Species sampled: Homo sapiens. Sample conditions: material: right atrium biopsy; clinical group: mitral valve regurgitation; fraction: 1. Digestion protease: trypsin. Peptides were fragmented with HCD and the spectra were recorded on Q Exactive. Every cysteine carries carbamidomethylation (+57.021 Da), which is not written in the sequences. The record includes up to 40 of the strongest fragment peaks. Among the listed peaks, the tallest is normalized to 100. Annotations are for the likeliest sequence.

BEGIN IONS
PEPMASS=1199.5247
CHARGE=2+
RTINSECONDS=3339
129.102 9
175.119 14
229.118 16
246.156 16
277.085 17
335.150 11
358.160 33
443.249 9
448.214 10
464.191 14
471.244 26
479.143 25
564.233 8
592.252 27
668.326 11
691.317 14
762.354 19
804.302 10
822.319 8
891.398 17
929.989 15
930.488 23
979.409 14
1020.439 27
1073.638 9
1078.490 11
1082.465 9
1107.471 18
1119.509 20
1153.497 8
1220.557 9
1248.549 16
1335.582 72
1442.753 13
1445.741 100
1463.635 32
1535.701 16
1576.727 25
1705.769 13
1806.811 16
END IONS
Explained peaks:
mz,ion
175.119,y1 +R
335.150,y2 +C
464.191,y3 +E
592.252,y4 +Q
691.317,y5 +V
762.354,y6 +A
891.398,y7 +E
1020.439,y8 +E
1119.509,y9 +V
1248.549,y10 +E
1335.582,y11 +S
1463.635,y12 +Q
1576.727,y13 +L
1705.769,y14 +Q(+0.98)
277.085,b2 +M(+15.99)E
479.143,b4 +SD
822.319,b7 +LTQ(+0.98)
804.302,b7-H2O
229.118,internal-DL
358.160,internal-EVE
Hits: {"M(+15.99)ESDLTQ(+0.98)LQSEVEEAVQECR": 0.99}
Elemental formula: C95H156N26O42S2
Error: +1.5 ppm
Intensity explained: 55%
Backbone bonds with an ion: 16 of 19
Taxon: Homo sapiens
Precursor neutral mass: 2397.035 Da
Order not shown by the fragments: M1-E2, S3-D4, L5-T6